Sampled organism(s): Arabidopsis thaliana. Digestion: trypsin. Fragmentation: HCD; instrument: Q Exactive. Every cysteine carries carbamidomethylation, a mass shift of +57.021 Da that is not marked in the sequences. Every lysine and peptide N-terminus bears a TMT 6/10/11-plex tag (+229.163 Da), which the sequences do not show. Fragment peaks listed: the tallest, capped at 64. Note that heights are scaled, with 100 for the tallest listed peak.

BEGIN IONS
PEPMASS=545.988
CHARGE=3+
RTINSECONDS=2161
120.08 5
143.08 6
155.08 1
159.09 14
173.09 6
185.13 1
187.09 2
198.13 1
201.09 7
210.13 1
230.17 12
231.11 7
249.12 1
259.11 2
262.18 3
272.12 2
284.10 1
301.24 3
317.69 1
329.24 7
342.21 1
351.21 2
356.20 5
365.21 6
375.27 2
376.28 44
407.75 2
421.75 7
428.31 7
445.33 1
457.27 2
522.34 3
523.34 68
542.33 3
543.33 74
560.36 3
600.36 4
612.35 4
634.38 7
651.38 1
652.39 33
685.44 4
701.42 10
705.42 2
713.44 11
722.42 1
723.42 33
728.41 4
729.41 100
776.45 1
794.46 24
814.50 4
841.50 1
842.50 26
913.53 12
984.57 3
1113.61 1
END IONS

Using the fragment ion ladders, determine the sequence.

The precursor ion at m/z 545.988 carries charge 3+, so its neutral mass is 1634.942 Da.

y ions in order from the C-terminus, measured from water plus a proton (19.018):
y1 376.28: +357.26 = K(+229.16)
y2 523.34: +147.06 = F
y3 652.39: +129.05 = E
y4 723.42: +71.03 = A
y5 794.46: +71.04 = A
From the last y ion up to MH+: 841.49 = unidentified residues

From the N-terminus, the b series, with one proton (1.007) as its origin:
b1 329.24: +328.23 = V with the terminal +229.16
b2 428.31: +99.07 = V
b3 543.33: +115.02 = D
b4 729.41: +186.08 = W
b5 842.50: +113.09 = L/I
b6 913.53: +71.03 = A
b7 984.57: +71.04 = A
b8 1113.61: +129.04 = E
Between the last b ion and the whole peptide (MH+ - H2O): 504.33 = a gap that may be F + K(+229.16) (this step gives no order)

The sequence assigned to this spectrum is VVDWLAAEFK, and its computed mass is 1634.944 Da. Note that the steps do not separate L from I.

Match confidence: 0.99
Marked peaks:
120.08: immonium F
143.08: int(AA)
159.09: immonium W
173.09: int(AE-CO)
185.13: int(LA)
201.09: int(AE)
230.17: whole tag
262.18: y2++
272.12: int(AAE)
301.24: a1
317.69: y3-H2O++
329.24: b1
365.21: y7+++
376.28: y1
428.31: b2
523.34: y2
543.33: b3
634.38: y3-H2O
652.39: y3
701.42: a4
705.42: y4-H2O
723.42: y4
729.41: b4
776.45: y5-H2O
794.46: y5
814.50: a5
842.50: b5
913.53: b6
984.57: b7
1113.61: b8